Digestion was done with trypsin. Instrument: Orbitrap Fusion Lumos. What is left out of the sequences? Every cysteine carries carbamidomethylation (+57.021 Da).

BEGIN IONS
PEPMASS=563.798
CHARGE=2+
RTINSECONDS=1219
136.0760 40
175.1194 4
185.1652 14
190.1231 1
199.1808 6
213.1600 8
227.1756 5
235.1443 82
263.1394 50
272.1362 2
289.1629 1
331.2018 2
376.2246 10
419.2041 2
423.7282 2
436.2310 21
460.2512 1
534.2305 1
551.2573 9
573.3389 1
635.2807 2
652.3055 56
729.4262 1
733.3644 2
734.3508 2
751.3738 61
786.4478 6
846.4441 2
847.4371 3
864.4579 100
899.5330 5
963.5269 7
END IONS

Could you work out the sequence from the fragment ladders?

The precursor has m/z 563.798 and charge 2+, which gives a neutral mass of 1125.581 Da.

y series, read from the C-terminus, starting from water plus a proton (19.018):
y1 175.1194: +156.1016 = R
y2 289.1629: +114.0435 = N
y3 436.2310: +147.0681 = F
y4 551.2573: +115.0263 = D
y5 652.3055: +101.0482 = T
y6 751.3738: +99.0683 = V
y7 864.4579: +113.0841 = L/I
y8 963.5269: +99.0690 = V
From the last y ion to the intact peptide (MH+): 163.06 = Y

b-ion series, N-terminus onward, starting at 1.007 (a proton):
b2 263.1394: +262.1321 = a gap, perhaps V + Y
b3 376.2246: +113.0852 = L/I

The matching sequence is YVIVTDFNR, which has a calculated mass of 1125.582 Da. Note that the steps do not separate L from I.

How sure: 99%
Peak labels:
864.46 → y7
235.14 → a2
751.37 → y6
652.31 → y5
263.14 → b2
136.08 → imm Y
436.23 → y3
185.17 → internal VI-CO
376.22 → b3
551.26 → y4
213.16 → internal VI
963.53 → y8
175.12 → y1
847.44 → y7-NH3
635.28 → y5-NH3
272.14 → y2-NH3
733.36 → y6-H2O
419.20 → y3-NH3
734.35 → y6-NH3
846.44 → y7-H2O
423.73 → y7-H2O++
289.16 → y2
534.23 → y4-NH3
Another precursor seems to contribute: ILIGGVINQAK (2+), giving b2 227.18, y4 460.25, y5 573.34, y7 729.43, y8 786.45, y9 899.53